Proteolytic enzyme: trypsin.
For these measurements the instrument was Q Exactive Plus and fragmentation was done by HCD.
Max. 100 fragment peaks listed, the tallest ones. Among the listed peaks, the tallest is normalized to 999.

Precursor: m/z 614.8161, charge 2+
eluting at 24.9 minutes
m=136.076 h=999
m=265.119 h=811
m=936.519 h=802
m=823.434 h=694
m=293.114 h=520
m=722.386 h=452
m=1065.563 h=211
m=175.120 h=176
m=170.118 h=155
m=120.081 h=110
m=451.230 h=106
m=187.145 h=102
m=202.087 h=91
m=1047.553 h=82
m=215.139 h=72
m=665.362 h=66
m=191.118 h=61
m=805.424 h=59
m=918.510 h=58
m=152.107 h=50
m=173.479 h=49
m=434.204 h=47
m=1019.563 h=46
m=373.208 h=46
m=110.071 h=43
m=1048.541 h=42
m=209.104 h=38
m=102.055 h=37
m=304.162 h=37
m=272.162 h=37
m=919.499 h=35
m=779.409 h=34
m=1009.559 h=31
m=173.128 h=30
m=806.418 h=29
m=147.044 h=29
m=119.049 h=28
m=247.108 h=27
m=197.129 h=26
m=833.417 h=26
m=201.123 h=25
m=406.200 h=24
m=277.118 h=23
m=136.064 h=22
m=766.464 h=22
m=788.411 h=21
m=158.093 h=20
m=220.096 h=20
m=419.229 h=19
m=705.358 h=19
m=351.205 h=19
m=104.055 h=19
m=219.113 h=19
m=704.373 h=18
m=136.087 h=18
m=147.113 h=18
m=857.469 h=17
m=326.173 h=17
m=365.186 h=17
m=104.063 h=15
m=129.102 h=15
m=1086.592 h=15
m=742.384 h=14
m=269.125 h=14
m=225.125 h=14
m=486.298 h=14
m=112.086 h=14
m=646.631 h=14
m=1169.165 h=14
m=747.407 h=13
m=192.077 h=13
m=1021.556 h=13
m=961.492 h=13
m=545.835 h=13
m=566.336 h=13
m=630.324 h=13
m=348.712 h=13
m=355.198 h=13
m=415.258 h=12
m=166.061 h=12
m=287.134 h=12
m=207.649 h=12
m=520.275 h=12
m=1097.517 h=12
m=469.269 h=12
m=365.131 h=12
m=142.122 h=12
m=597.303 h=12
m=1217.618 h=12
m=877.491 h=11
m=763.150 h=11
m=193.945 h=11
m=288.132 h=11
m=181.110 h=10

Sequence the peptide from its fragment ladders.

The precursor's neutral mass is 1227.618 Da, given m/z 614.8161 and charge 2+.

Take water plus a proton (19.018) as the start and read the y series from the C-terminus:
y1 175.120: +156.102 = R
y2 304.162: +129.042 = E
y3 451.230: +147.068 = F
y(n) 665.362: +214.132 = possibly L/I + T
y(n) 722.386: +57.024 = G
y(n) 823.434: +101.048 = T
y(n) 936.519: +113.085 = L/I
y(n) 1065.563: +129.044 = E
From the final y ion to the whole peptide (MH+): 163.06 = Y

b series | from N-terminus | start H+ (1.007):
b2 293.114: +292.107 = possibly E + Y
b3 406.200: +113.086 = L/I

From these steps alone: YELTG[214.132]FER. L = Leu or Ile.

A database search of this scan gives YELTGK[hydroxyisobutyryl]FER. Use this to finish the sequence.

214.132: K[hydroxyisobutyryl], 214.132 by calculation
The peptide's calculated mass is 1227.614 Da.

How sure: 90%
Marked peaks: immonium Y = 136.076; a_2 = 265.119; y_7 = 936.519; y_6 = 823.434; b_2 = 293.114; y_5 = 722.386; y_8 = 1065.563; y_1 = 175.120; immonium F = 120.081; y_3 = 451.230; int LT-CO = 187.145; y_8-H2O = 1047.553; int LT = 215.139; y_4 = 665.362; y_6-H2O = 805.424; y_7-H2O = 918.510; y_3-NH3 = 434.204; int TGK[hydroxyisobutyryl] = 373.208; y_8-NH3 = 1048.541; immonium E = 102.055; y_2 = 304.162; int GK[hydroxyisobutyryl] = 272.162; y_7-NH3 = 919.499; int LT-H2O = 197.129; b_3 = 406.200; int FE = 277.118; y_1-NH3 = 158.093; int GK[hydroxyisobutyryl]F = 419.229; y_5-NH3 = 705.358; y_5-H2O = 704.373; immonium R-NH3 = 112.086; int TGK[hydroxyisobutyryl]-H2O = 355.198; y_2-NH3 = 287.134; int TGK[hydroxyisobutyryl]F = 520.275